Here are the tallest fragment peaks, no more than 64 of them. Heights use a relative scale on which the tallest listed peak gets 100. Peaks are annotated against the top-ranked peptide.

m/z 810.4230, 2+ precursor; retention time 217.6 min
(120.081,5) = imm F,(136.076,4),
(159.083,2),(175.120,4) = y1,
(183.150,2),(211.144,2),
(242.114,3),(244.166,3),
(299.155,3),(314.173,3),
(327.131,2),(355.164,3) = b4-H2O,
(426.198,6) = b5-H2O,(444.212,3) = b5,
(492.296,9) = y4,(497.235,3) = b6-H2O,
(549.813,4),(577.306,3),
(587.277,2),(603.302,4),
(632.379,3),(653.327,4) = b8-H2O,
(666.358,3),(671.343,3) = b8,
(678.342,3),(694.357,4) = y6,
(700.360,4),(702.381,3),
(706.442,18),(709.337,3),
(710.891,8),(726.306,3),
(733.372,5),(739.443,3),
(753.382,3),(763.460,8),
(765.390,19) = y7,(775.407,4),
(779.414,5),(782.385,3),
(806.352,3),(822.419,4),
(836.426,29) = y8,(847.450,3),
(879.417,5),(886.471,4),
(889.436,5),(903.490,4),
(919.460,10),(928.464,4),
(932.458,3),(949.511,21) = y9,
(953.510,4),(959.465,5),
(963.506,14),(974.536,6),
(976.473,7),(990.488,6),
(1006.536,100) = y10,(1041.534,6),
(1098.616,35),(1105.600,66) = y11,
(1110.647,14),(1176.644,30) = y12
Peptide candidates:
1. ASVDAAVGLAASDFLGR - very high, 99%
Modified residues: none
Error: -0.0 ppm
Matched intensity: 55%
Cleavages seen: 9 of 16
Source protein: Putative transmembrane protein (BN1205_034140, V4Z9L9)
Location: 364-380
Measured neutral mass: 1618.831 Da

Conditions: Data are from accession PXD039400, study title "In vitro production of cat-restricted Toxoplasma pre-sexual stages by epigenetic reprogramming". The study covers Homo sapiens and Toxoplasma gondii RH. Experimental condition: strain: RH AP2XII-1 mAID / AP2XI-2 mAID; material: infected human foreskin fibroblast cells; genotype: AP2XII-1 and AP2XI-2 conditional double knockdown (auxin-inducible degron); treatment: indole-3-acetic acid (AP2 depletion); time: 48 h; medium: DMEM with 10% fetal bovine serum. The proteins underwent trypsin digestion. MS/MS acquired on Q Exactive HF.